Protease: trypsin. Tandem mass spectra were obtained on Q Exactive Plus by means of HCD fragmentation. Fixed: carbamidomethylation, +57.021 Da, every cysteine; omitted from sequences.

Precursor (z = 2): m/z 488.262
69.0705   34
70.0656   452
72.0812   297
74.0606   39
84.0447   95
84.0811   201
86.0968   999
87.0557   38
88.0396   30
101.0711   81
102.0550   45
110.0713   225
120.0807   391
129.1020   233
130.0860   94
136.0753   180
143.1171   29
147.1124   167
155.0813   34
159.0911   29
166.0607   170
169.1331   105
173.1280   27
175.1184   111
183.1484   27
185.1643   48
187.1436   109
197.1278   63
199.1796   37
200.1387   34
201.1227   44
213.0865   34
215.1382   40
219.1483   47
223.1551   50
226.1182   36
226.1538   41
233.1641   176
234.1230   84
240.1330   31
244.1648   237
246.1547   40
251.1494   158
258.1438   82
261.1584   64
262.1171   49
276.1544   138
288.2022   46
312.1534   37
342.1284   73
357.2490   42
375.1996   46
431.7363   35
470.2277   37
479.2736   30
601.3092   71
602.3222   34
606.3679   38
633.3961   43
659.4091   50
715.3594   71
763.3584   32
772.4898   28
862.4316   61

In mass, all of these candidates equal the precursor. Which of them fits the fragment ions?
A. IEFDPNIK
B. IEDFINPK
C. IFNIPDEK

IFNIPDEK, listed as C. Matched b and y ion counts: 2 for A, 3 for B and 6 for C.

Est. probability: 98%
Peaks accounted for:
* 86.0968 = immonium L/I
* 70.0656 = immonium P
* 120.0807 = immonium F
* 129.1020 = y1-H2O
* 84.0811 = immonium K-NH3
* 233.1641 = a2
* 147.1124 = y1
* 276.1544 = y2
* 84.0447 = immonium E-H2O
* 130.0860 = y1-NH3
* 234.1230 = internal-FN-CO
* 258.1438 = y2-H2O
* 342.1284 = internal-PDE
* 715.3594 = y6
* 261.1584 = b2
* 862.4316 = y7
* 262.1171 = internal-FN
* 375.1996 = b3
* 102.0550 = immonium E
* 87.0557 = immonium N
* 470.2277 = y4-H2O
* 213.0865 = internal-PD
* 88.0396 = immonium D